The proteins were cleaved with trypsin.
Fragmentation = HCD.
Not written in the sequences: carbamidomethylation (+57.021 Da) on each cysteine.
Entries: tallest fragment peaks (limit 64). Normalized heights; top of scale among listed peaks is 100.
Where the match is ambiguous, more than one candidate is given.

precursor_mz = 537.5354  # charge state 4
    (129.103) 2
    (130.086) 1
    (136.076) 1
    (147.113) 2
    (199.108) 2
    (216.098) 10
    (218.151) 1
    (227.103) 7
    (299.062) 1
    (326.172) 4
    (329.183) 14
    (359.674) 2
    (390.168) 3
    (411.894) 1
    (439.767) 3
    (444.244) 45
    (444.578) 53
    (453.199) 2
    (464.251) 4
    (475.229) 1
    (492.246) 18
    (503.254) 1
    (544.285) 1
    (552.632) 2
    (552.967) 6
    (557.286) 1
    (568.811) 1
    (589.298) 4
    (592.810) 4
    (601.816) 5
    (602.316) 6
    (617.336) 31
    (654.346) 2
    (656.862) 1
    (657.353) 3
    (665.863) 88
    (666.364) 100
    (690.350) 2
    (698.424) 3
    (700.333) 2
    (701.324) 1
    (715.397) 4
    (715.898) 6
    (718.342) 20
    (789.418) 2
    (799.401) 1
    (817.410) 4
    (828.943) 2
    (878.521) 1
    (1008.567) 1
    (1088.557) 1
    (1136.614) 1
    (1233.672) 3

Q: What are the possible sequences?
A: SQLYPEVPPEEFRPFLAK
Confidence in the match: very strong, 99%

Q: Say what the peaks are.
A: y1 (147.113); y2 (218.151); y7 (878.521); y7 2+ (439.767); y9 (1136.614); y9 2+ (568.811); y10 (1233.672); y10 2+ (617.336); y10 3+ (411.894); y11 2+ (665.863); y11 3+ (444.244); y12 2+ (715.397); y14 3+ (552.632); b2 (216.098); b3 (329.183); b4 (492.246); b5 (589.298); b6 (718.342); b7 (817.410); y1-H2O (129.103); y1-NH3 (130.086); y11-H2O 2+ (656.862); y11-NH3 2+ (657.353); b6-H2O (700.333); b7-H2O (799.401); a4 (464.251); a6 (690.350); a7 (789.418); int PE-CO (199.108); int PE (227.103); int PEV (326.172); int YPE (390.168); int PPEE (453.199); int LYPE (503.254); immonium Y (136.076); y11 3+ M+1 (444.578); y11 2+ M+1 (666.364); y12 2+ M+1 (715.898)

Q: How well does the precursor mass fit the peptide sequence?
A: Taking 537.5347 as the calculated m/z, the error equals +1.2 ppm.